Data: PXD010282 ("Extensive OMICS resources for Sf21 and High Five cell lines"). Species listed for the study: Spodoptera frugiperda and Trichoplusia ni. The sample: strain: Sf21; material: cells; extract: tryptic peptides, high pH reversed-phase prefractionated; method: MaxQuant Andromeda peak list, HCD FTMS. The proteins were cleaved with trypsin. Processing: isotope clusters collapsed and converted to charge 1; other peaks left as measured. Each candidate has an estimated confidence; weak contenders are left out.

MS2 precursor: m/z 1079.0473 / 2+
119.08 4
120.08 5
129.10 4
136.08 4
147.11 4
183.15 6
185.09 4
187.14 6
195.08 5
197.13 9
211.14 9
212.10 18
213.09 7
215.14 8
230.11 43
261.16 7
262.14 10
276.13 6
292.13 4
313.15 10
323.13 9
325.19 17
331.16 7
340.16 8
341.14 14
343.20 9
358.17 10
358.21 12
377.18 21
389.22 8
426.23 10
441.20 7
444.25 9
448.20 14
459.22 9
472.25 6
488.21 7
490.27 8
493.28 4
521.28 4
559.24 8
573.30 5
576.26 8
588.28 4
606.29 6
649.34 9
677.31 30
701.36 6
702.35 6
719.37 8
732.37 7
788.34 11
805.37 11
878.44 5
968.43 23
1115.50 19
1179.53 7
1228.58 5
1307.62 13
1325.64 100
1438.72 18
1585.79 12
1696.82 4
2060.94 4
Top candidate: ITQTQFLPLFYQTQGEDK - secure
Mods: none
Elemental formula: C99H149N23O31
Calculated monoisotopic mass: 2156.0790 Da
Error: +0.5 ppm
Cleavages seen: 15 of 17
Measured neutral mass: 2156.080 Da
Residues the ladder does not order: I1-T2, G15-E16
Annotation: 120.08 -> immonium F | 129.10 -> y1-H2O | 136.08 -> immonium Y | 147.11 -> y1 | 183.15 -> int. LP-CO | 187.14 -> a2 | 197.13 -> b2-H2O | 211.14 -> int. LP | 212.10 -> int. TQ-H2O | 215.14 -> b2 | 230.11 -> int. TQ | 261.16 -> int. FL | 262.14 -> y2 | 276.13 -> int. QF | 292.13 -> int. YQ | 313.15 -> int. TQT-H2O | 325.19 -> b3-H2O | 331.16 -> int. TQT | 340.16 -> int. QTQ-H2O | 343.20 -> b3 | 358.17 -> int. QTQ | 358.21 -> int. FLP | 377.18 -> int. TQF | 389.22 -> int. QFL | 426.23 -> b4-H2O | 444.25 -> b4 | 448.20 -> y4 | 459.22 -> int. TQTQ | 490.27 -> int. TQFL | 559.24 -> y5-NH3 | 576.26 -> y5 | 606.29 -> y10-NH3(2+) | 649.34 -> int. PLFYQ | 677.31 -> y6 | 701.36 -> b6-H2O | 719.37 -> b6 | 788.34 -> y7-NH3 | 805.37 -> y7 | 968.43 -> y8 | 1115.50 -> y9 | 1228.58 -> y10 | 1307.62 -> y11-H2O | 1325.64 -> y11 | 1438.72 -> y12 | 1585.79 -> y13 | 1696.82 -> y14-NH3